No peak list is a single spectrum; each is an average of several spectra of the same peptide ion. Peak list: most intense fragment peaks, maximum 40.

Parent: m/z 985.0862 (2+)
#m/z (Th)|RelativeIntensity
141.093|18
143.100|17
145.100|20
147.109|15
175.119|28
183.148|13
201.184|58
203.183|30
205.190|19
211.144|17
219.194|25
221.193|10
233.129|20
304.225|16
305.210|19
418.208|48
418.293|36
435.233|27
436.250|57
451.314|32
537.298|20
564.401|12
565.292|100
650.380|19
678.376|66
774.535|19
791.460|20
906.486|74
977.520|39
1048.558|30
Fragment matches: 183.148 (internal-PL-CO), 211.144 (internal-PL), 305.210 (intact tag), 436.250 (b_1+), 451.314 (y_1+), 537.298 (a_2+), 564.401 (y_2+), 565.292 (b_2+), 650.380 (a_3+), 678.376 (b_3+), 774.535 (y_4+), 791.460 (b_4+), 906.486 (b_5+), 977.520 (b_6+), 1048.558 (b_7+)
Likeliest peptide: (+304.21)-MELIDAAFPLLK(+304.21), probability 99%
Modified residues: an iTRAQ 8-plex tag on the N-terminus and an iTRAQ 8-plex tag on K12 | Calculated monoisotopic mass: 1968.1579 Da | Bonds covered: 10 of 11 | Source protein: Malate dehydrogenase 1, cytoplasmic (MDH1, P93819) | Position in protein: 56-67 | Species: Arabidopsis thaliana | Residues the ladder does not order: P9-L10

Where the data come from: The sample was prepared from Arabidopsis thaliana. How were the ions fragmented? By HCD.